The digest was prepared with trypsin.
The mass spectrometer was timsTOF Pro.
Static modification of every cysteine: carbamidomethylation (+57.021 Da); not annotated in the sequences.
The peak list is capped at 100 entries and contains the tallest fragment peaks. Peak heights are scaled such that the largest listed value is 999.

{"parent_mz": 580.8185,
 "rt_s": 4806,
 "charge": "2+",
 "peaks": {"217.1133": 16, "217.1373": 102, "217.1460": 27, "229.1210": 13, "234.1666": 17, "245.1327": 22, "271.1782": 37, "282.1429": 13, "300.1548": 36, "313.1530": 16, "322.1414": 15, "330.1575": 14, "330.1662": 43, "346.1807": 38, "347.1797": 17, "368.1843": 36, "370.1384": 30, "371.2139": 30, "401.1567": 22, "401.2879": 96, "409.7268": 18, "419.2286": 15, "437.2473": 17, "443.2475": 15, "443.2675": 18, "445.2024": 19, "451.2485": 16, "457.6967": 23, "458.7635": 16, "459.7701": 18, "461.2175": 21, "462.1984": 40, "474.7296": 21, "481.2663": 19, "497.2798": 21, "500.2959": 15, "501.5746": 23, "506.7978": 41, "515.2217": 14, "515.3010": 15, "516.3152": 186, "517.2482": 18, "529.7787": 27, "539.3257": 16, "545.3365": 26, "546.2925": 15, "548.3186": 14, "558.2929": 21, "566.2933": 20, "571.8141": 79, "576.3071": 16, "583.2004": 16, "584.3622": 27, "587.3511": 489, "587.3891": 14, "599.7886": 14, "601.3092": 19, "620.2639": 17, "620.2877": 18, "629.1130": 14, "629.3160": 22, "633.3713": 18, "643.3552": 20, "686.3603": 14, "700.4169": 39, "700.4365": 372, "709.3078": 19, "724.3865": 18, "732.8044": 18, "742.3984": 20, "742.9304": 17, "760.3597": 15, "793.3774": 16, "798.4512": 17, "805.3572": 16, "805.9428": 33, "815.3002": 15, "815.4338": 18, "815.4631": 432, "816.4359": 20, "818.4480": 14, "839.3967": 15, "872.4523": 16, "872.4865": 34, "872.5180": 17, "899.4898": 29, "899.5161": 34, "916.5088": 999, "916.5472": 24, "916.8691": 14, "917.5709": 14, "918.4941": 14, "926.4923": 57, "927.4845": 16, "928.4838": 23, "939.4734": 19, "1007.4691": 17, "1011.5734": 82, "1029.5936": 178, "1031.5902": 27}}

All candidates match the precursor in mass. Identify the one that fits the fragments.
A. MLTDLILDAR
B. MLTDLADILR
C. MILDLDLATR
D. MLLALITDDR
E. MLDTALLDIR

MLTDLADILR, option B. Matched b and y ions stand at 9 for A, 12 for B, 5 for C, 5 for D and 7 for E.

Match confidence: secure, 99%
Peaks accounted for:
mz,ion
217.1373,a2
229.1210,internal-DL
245.1327,b2
271.1782,y2-NH3
300.1548,internal-DLA
330.1662,internal-LTD
346.1807,b3
401.2879,y3
443.2475,internal-LTDL
458.7635,y8(2+)
515.3010,y9(2+)
516.3152,y4
571.8141,prec-H2O(2+)
587.3511,y5
700.4365,y6
760.3597,b7
815.4631,y7
899.4898,y8-NH3
916.5088,y8
1029.5936,y9